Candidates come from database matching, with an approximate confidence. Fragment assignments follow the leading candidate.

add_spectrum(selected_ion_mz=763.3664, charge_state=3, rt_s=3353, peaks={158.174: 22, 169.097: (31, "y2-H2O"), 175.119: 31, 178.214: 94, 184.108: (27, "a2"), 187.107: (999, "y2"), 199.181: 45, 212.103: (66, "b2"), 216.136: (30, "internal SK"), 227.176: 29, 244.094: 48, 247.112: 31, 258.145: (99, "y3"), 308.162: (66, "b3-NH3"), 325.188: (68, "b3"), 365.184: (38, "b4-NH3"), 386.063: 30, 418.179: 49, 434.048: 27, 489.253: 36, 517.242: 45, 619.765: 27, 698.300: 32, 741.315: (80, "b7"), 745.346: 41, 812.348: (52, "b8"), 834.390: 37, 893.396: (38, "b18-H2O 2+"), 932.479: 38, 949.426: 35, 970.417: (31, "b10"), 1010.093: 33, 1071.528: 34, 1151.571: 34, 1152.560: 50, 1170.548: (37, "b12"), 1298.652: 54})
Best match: NPLGDDEASATVSKTETSQVAPA
Certainty: 90%
Formula: C94H154N26O40 | Calculated mass: 2287.0816 Da | Share of listed intensity explained: 65% | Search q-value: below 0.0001 | Taxon: Homo sapiens | Precursor neutral mass: 2287.077 Da | Stretches of unproven order: N1-P2, G4-E7, S9-A10, T11-V12, S13-V20, P22-A23

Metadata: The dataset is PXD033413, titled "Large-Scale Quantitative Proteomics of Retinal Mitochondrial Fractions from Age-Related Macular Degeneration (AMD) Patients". The sample was prepared from Homo sapiens. Sample conditions: material: retinal pigment epithelium, organelle-enriched fraction; clinical group: early AMD (Minnesota Grading System stage 2). Protease: trypsin. The spectra were recorded on Orbitrap Fusion Lumos.